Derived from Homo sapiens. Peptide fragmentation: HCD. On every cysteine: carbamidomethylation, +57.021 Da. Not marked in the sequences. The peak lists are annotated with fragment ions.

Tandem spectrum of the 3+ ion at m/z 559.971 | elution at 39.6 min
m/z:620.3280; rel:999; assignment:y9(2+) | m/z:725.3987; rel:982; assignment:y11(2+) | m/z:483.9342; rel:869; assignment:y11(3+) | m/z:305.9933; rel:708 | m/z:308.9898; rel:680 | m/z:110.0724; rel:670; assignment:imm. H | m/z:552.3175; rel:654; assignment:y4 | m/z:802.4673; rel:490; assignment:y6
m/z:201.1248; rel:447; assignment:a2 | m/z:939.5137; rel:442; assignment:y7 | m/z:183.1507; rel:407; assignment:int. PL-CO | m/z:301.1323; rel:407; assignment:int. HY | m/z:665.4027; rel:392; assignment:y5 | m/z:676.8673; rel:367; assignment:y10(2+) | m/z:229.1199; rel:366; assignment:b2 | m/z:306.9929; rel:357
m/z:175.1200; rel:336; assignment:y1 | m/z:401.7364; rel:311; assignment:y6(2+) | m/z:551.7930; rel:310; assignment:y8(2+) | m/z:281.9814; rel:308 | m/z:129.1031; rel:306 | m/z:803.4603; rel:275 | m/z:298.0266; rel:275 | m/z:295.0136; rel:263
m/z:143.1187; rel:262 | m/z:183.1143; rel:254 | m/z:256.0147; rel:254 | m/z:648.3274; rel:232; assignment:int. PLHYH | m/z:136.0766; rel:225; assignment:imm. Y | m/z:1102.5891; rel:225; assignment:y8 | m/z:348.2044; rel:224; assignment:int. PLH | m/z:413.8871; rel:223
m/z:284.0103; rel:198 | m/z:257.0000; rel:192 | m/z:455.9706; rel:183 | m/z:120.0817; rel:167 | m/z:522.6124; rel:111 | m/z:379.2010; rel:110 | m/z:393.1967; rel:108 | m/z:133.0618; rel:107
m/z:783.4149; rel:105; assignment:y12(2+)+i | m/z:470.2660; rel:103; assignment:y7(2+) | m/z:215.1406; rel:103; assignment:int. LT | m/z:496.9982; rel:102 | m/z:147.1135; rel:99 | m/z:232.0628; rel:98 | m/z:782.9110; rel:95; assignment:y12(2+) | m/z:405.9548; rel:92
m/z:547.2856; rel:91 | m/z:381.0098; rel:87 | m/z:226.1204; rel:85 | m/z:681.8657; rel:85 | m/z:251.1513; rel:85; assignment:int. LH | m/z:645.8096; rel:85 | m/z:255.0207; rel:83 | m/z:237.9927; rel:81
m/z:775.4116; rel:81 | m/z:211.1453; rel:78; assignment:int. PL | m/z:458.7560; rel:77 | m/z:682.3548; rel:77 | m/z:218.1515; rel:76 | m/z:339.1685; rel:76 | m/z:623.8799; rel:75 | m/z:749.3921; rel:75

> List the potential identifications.
IDPLHYHHLTYIR
Estimated confidence: 99%
Not ruled out: none